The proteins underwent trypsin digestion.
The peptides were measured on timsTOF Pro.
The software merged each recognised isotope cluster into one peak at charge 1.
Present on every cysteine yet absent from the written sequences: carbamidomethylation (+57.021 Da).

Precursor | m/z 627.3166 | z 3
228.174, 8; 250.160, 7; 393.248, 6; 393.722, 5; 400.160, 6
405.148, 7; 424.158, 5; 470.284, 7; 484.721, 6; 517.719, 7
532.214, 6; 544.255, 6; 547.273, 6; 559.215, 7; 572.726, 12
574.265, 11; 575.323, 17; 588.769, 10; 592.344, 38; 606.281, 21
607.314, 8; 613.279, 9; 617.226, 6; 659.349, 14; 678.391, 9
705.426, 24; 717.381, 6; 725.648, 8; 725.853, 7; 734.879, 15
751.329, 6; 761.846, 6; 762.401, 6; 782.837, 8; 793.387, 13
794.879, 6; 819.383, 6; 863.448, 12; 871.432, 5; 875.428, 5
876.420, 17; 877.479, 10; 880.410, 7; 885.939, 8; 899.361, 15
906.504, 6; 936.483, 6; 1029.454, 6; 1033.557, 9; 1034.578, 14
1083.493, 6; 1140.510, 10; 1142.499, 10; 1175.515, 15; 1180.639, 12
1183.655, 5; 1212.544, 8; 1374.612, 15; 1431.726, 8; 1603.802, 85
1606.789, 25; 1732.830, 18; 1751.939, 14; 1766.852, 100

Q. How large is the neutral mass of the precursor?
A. 1878.928 Da = 3 × (m/z − 1.00728).

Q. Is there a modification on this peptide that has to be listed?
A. No, nothing to report.

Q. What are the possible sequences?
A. LYGDNHFDNVLQAFVK
ID confidence: confident, 99%

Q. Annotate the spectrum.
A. 393.248 (y3), 400.160 (int HFD), 424.158 (int GDNH), 575.323 (y5-17), 592.344 (y5), 659.349 (y11^2), 705.426 (y6), 793.387 (y14-18^2), 875.428 (y15-17^2), 1033.557 (y9), 1175.515 (b10), 1180.639 (y10), 1431.726 (y12), 1603.802 (y14), 1766.852 (y15)

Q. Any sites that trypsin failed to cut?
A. No.

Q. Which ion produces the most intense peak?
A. Peak m/z 1766.852 -> y15: the last 15 residues (YGDNHFDNVLQAFVK), charge 1+.